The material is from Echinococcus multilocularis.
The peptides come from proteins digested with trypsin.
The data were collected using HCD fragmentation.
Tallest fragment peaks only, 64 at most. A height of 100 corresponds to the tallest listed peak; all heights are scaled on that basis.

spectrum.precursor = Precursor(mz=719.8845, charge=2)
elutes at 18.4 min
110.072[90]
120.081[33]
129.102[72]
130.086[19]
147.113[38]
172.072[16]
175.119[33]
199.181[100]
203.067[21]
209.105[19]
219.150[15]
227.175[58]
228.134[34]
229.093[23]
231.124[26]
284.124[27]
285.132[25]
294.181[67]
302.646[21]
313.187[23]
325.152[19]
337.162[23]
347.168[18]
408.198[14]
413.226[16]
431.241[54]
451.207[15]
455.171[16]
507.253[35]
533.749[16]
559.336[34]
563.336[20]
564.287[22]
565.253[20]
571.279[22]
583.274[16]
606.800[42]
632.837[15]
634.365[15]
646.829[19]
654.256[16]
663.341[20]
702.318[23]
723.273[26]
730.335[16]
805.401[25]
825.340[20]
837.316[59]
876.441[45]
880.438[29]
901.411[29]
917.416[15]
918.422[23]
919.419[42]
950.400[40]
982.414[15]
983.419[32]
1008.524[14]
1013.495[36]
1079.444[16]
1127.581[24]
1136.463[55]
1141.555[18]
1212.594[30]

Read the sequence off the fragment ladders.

The neutral mass calculated from the precursor m/z 719.8845 and charge 2+ is 1437.754 Da.

For the y series, read from the C-terminus and start from water plus a proton (19.018):
y1 147.113: +128.095 = K
y2 294.181: +147.068 = F
y3 431.241: +137.060 = H
y4 559.336: +128.095 = K
y6 805.401: +246.065 = perhaps D + M (order unknown)
y7 876.441: +71.040 = A
y8 1013.495: +137.054 = H
y? 1141.555: +128.060 = perhaps Q, or A + G (order unknown)
y? 1212.594: +71.039 = A
Subtracting the last y ion from MH+: 226.17 = a mass that would fit L/I + L/I

b series from the N-terminal end, starting value H+ (1.007):
b2 227.175: +226.168 = a mass that would fit L/I + L/I
b? 563.336: +336.161 = a gap (residues unknown)
b? 634.365: +71.029 = A
b? 880.438: +246.073 = perhaps D + M (order unknown)
b? 1008.524: +128.086 = K
Remaining mass between the last b ion and MH+ - H2O: 412.23 = a gap (residues unknown)

Result: <226.168>A<128.060>HA<246.073>KHFK, incomplete where a mass is shown.

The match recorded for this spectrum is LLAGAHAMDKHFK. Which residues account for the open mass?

The gap of 226.168 is LL, calculated 226.168.
The gap of 128.060 is GA, calculated 128.059.
The gap of 246.073 is MD, calculated 246.067.
Whole peptide: calculated 1437.755 Da, measured 1437.754.

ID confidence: secure
Interpreted peaks:
| m/z | ion |
|---|---|
| 110.072 | Imm-H |
| 120.081 | Imm-F |
| 129.102 | y1-H2O |
| 130.086 | y1-NH3 |
| 147.113 | y1 |
| 199.181 | a2 |
| 209.105 | internal AH |
| 227.175 | b2 |
| 285.132 | internal HF |
| 294.181 | y2 |
| 313.187 | internal LAGA |
| 337.162 | internal AGAH |
| 431.241 | y3 |
| 455.171 | internal HAMD |
| 507.253 | y8^2+ |
| 559.336 | y4 |
| 563.336 | b6 |
| 564.287 | b11-H2O^2+ |
| 571.279 | y10^2+ |
| 606.800 | y11^2+ |
| 634.365 | b7 |
| 646.829 | b12^2+ |
| 663.341 | y12^2+ |
| 805.401 | y6 |
| 876.441 | y7 |
| 880.438 | b9 |
| 1008.524 | b10 |
| 1013.495 | y8 |
| 1127.581 | b11-H2O |
| 1141.555 | y10 |
| 1212.594 | y11 |